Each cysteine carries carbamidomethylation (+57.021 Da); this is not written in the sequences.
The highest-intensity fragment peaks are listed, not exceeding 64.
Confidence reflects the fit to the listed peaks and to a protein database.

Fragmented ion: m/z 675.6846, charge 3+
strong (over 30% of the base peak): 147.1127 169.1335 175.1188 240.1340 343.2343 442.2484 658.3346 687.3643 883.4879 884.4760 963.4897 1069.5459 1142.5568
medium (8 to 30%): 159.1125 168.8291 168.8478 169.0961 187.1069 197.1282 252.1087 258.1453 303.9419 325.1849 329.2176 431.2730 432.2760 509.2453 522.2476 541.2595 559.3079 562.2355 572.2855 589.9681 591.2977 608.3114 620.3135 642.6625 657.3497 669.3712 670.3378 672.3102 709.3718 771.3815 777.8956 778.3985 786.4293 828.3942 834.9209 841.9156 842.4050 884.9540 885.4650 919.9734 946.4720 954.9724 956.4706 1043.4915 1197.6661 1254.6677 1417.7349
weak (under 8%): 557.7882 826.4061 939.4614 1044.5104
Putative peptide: VSAVNHYGKGEPVQSEPVK
Confidence: confident
Modifications: none
Molecular formula: C89H141N25O29
Calculated monoisotopic mass: 2024.0327 Da
Precursor error: -0.4 ppm
Matched intensity: 66%
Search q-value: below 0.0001
Assignments:
ion	m/z
y1	147.1127
a2	159.1125
b2-H2O	169.0961
internal-PV-CO	169.1335
b2	187.1069
internal-PV	197.1282
b3-H2O	240.1340
internal-NH	252.1087
b3	258.1453
internal-PVQ	325.1849
y3	343.2343
y8²⁺	442.2484
internal-PVQSE	541.2595
y5	559.3079
y16³⁺	589.9681
b6-NH3	591.2977
b6	608.3114
b12²⁺	620.3135
y18³⁺	642.6625
y6-NH3	670.3378
y6	687.3643
y13²⁺	709.3718
b7	771.3815
y14²⁺	777.8956
y14²⁺ 13C	778.3985
y7	786.4293
y15-NH3²⁺	826.4061
b8	828.3942
y15²⁺	834.9209
b16²⁺	841.9156
y8	883.4879
y17²⁺	919.9734
b9-NH3	939.4614
y18-NH3²⁺	954.9724
y18²⁺	963.4897
y10	1069.5459
b11	1142.5568
y11	1197.6661
y12	1254.6677
y13	1417.7349

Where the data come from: Material from Mus musculus was analysed. The proteins underwent trypsin digestion. Acquisition: HCD on Q Exactive HF.